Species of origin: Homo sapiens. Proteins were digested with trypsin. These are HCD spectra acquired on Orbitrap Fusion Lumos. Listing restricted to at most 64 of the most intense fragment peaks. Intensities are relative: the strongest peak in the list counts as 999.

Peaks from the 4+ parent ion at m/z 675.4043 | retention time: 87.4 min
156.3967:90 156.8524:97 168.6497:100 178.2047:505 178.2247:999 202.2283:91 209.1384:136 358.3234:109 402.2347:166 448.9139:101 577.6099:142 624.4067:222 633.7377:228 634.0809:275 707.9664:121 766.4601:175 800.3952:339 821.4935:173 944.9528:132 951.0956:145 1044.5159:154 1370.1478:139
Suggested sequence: HVLLRQGVLGIKVKIMLPWDPTGK (confidence 60%)
Neutral mass: 2697.588 Da
Explained peaks: 209.1384 [a2], 402.2347 [y4], 633.7377 [b17+++], 766.4601 [b20+++], 800.3952 [y7], 821.4935 [y22+++], 1044.5159 [y9]